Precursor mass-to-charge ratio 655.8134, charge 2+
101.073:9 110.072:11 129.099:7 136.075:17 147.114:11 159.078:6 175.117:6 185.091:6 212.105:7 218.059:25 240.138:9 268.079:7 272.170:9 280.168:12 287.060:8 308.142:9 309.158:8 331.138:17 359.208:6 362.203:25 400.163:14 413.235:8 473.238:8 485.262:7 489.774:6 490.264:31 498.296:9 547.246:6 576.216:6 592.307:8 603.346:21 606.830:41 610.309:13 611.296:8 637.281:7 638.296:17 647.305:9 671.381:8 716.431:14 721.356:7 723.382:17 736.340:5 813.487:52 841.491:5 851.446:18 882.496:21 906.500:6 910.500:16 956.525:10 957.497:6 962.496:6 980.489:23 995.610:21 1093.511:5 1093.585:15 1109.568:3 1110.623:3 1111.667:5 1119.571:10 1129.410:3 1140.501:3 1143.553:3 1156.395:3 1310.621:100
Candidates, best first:
1. GC(+57.02)LS(+79.97)PLLQSQK | high, 99%
PTMs: carbamidomethylation on C2 and phosphorylation on S4
Formula: C52H92N15O20PS
Calculated mass: 1309.6101 Da
Error: +1.6 ppm
Matched intensity: 59%
Cleavages seen: 8 of 10
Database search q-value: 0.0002
Neutral mass: 1309.612 Da
Order not fixed by the main ion series: G1-C2, S9-Q10
Annotated peaks: 147.114 is y(1) | 218.059 is b(2) | 331.138 is b(3) | 362.203 is y(3) | 400.163 is b(4)-H3PO4 | 473.238 is y(4)-NH3 | 490.264 is y(4) | 498.296 is y(9)-H3PO4^2+ | 603.346 is y(5) | 606.830 is prec-H3PO4^2+ | 610.309 is b(6)-H3PO4 | 647.305 is prec-NH3^2+ | 716.431 is y(6) | 723.382 is b(7)-H3PO4 | 813.487 is y(7) | 851.446 is b(8)-H3PO4 | 882.496 is y(8)-H3PO4 | 980.489 is y(8) | 1093.585 is y(9) | 1310.621 is prec

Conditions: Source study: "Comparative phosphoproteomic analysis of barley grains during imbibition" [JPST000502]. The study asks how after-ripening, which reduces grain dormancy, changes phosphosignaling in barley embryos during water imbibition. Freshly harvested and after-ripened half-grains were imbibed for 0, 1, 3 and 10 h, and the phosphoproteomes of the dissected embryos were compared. The peptides come from proteins digested with trypsin. Spectra were acquired on TripleTOF 5600.